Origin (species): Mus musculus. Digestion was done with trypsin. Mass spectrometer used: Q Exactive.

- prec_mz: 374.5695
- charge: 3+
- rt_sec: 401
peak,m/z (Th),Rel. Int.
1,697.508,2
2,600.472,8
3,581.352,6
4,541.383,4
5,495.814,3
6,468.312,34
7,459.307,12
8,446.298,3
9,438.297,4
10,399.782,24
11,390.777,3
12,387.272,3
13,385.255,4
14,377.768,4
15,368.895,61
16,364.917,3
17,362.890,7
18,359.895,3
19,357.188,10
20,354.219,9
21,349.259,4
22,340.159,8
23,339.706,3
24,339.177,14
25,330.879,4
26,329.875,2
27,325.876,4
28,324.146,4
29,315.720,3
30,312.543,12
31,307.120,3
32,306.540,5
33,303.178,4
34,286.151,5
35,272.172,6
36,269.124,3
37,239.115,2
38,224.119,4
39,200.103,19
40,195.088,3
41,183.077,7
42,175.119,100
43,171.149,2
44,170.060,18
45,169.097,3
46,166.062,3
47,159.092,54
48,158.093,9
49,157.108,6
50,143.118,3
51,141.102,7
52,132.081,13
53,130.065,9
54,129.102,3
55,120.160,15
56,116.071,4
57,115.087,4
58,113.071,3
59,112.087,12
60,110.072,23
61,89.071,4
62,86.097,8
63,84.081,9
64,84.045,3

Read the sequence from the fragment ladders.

Neutral mass 1120.687 Da (precursor m/z 374.5695, 3+).

The y ions, taken from the C-terminus, build up from water plus a proton (19.018):
y1 175.119: +156.101 = R
y2 272.172: +97.053 = P
y3 385.255: +113.083 = L/I
y4 541.383: +156.128 = K(+28.03)
y5 697.508: +156.125 = K(+28.03)
The whole peptide (MH+) lies 424.19 above the last y ion, matching an unassigned stretch

These steps get as far as [424.19]K[+28.0313]K[+28.0313]LPR, leaving the gaps open. L = Leu or Ile.

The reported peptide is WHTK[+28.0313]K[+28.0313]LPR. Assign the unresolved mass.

WHT accounts for the 424.19 gap (calc. 424.186).
Calculated mass 1120.687 Da; observed 1120.687 Da.

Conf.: very likely, 90%
Annotated peaks: {"86.097": "immonium L/I", "110.072": "immonium H", "112.087": "immonium R-NH3", "157.108": "y1-H2O+", "158.093": "y1-NH3+", "159.092": "immonium W", "175.119": "y1+", "239.115": "int(HT)", "272.172": "y2+", "312.543": "y7+++", "324.146": "b2+", "349.259": "y5++", "368.895": "prec-NH3+++", "385.255": "y3+", "390.777": "y6-H2O++", "399.782": "y6++", "459.307": "y7-H2O++", "468.312": "y7++", "541.383": "y4+", "697.508": "y5+"}